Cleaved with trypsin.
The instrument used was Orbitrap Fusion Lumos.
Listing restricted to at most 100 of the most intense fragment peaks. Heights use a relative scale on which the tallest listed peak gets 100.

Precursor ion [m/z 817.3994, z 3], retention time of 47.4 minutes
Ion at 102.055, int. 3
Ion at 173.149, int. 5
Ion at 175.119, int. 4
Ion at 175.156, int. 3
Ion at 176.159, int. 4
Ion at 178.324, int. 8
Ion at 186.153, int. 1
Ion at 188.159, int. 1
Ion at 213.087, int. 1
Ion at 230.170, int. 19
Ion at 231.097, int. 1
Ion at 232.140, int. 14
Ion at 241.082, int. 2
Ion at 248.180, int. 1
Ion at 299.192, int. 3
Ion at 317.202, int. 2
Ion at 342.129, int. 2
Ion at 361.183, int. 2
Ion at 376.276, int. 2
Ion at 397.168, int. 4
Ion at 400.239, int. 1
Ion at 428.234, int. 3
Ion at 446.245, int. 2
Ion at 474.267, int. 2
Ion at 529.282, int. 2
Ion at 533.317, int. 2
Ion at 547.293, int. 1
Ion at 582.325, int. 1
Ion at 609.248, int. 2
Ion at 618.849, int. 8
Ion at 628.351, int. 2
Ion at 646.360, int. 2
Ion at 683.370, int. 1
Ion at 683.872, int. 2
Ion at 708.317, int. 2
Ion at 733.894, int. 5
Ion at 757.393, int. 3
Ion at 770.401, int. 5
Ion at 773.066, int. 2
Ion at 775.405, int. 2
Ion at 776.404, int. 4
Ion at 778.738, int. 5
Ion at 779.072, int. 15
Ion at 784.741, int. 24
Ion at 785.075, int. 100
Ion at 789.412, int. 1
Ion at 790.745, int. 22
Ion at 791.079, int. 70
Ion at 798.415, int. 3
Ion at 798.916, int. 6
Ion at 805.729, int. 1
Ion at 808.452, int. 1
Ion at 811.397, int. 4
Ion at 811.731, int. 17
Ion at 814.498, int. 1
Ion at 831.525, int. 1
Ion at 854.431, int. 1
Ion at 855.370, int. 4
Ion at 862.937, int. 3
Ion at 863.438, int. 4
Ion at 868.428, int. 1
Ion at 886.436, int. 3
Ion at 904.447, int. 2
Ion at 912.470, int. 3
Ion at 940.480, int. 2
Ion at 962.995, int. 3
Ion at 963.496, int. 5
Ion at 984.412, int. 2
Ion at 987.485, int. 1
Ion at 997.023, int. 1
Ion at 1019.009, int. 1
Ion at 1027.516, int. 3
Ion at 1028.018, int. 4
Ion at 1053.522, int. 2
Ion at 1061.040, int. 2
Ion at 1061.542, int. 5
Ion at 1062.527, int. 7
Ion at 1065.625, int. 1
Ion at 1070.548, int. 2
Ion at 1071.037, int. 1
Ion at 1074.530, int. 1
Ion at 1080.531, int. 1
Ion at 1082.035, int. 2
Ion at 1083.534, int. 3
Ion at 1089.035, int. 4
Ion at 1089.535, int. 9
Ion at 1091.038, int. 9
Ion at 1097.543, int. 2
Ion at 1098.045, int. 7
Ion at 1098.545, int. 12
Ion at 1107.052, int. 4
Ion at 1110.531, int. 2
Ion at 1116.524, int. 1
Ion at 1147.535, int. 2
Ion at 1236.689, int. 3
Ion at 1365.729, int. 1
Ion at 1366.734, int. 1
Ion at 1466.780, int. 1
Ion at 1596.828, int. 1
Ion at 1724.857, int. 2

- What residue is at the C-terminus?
  Arginine, i.e. R.

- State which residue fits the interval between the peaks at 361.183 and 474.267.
  The spacing comes out at 113.084. That corresponds to leucine or isoleucine (L/I), residue mass 113.084.

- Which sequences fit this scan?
  1. [TMT6plex]-S[Phospho]ETVEETEGNSFK[TMT6plex]LEGR (very likely, 85%)
2. [TMT6plex]-SET[Phospho]VEETEGNSFK[TMT6plex]LEGR (long shot, 15%)
The fragments leave the site open.

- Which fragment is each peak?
  175.119 y1 | 232.140 y2 | 361.183 y3 | 474.267 y4 | 831.525 y5 | 1065.625 y7 | 533.317 y7(2+) | 1236.689 y9 | 618.849 y9(2+) | 1365.729 y10 | 683.370 y10(2+) | 1466.780 y11 | 733.894 y11(2+) | 798.415 y12(2+) | 1724.857 y13 | 862.937 y13(2+) | 912.470 y14(2+) | 962.995 y15(2+) | 1027.516 y16(2+) | 397.168 b1 | 855.370 b5 | 984.412 b6 | 814.498 y5-17 | 789.412 y12-18(2+) | 854.431 y13-17(2+) | 1019.009 y16-17(2+) | 428.234 b2-98 | 529.282 b3-98 | 609.248 b3-18 | 628.351 b4-98 | 708.317 b4-18 | 757.393 b5-98 | 886.436 b6-98 | 987.485 b7-98 | 1116.524 b8-98 | 1061.040 b15-98(2+) | 784.741 p-98(3+) | 811.397 p-18(3+) | 811.731 p-17(3+) | 102.055 imm. E | 230.170 intact tag | 683.872 y10(2+) 13C | 863.438 y13(2+) 13C | 963.496 y15(2+) 13C | 1028.018 y16(2+) 13C | 1061.542 b15-98(2+) 13C | 1366.734 y10 13C

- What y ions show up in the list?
  y1, y2, y3, y4, y5, y7, y9, y10, y11, y12, y13, y14, y15 and y16.

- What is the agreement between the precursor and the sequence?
  Theoretical m/z = 817.3999, thus error = -0.6 ppm.